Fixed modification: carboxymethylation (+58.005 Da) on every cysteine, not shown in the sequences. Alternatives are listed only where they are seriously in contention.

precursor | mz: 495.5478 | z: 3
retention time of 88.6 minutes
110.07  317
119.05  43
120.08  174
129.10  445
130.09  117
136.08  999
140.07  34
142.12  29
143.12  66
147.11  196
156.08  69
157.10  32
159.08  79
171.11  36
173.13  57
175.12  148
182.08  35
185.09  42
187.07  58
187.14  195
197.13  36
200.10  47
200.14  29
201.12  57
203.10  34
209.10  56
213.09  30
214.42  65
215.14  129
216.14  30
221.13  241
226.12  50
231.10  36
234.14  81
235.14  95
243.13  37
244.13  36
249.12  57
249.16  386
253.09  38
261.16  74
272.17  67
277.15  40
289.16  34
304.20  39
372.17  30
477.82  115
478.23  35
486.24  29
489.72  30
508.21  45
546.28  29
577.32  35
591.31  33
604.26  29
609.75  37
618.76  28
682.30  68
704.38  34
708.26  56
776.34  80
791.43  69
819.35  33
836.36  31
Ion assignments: 175.12 is y1, 289.16 is y2, 708.26 is y5, 836.36 is y6, 489.72 is y8^2, 618.76 is y10^2, 249.12 is b2, 221.13 is a2, 120.08 is immonium F
Peptide matches:
  TFEEAAKECENR (75%)
Measured neutral mass: 1483.622 Da

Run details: Species in the dataset: Callithrix jacchus and Mus musculus. Recorded for this sample: health: normal; time: adult; extract: postsynaptic density fraction. The protein sample was treated with trypsin for digestion. The peptide ions were fragmented by HCD; the mass spectrometer was Q Exactive HF-X.